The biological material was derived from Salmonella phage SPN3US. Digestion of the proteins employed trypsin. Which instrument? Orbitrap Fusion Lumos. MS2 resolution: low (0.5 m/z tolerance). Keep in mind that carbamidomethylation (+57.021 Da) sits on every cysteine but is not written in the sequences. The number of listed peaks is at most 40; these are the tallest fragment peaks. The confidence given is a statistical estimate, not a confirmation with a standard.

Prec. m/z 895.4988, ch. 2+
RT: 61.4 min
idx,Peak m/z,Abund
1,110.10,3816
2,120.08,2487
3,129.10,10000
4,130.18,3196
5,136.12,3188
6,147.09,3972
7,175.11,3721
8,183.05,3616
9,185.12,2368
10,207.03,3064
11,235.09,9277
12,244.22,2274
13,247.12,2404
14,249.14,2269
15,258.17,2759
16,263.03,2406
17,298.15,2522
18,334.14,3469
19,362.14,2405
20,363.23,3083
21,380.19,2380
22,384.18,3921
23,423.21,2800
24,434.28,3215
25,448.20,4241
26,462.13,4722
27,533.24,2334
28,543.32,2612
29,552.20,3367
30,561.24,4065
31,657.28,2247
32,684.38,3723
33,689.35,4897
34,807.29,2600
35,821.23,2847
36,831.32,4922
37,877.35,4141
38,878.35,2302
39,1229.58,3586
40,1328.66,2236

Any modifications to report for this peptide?
No modifications to list.

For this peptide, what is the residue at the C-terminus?
K, that is, lysine.

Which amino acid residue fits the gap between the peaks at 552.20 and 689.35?
A difference of 137.15 is observed; it matches histidine (H), residue mass 137.06.

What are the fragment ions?
110.10 is H immonium, 129.10 is y(1)-H2O, 136.12 is Y immonium, 147.09 is y(1), 183.05 is b(2)-NH3, 363.23 is b(3), 423.21 is y(3), 462.13 is b(4), 533.24 is a(5), 543.32 is b(5)-H2O, 552.20 is y(4), 561.24 is b(5), 684.38 is b(13) 2+, 689.35 is y(5), 831.32 is y(15) 2+, 1229.58 is y(11), 1328.66 is y(12)

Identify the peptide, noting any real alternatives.
KAYVVGEGALIHELYK 99%

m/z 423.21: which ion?
The signal at m/z 423.21 is annotated y(3): the last 3 residues (LYK), charge 1+.

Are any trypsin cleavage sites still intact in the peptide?
1, C-terminal to K1.

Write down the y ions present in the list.
y1, y3, y4, y5, y11, y12 and y15.

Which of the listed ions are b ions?
b3, b4, b5 and b13.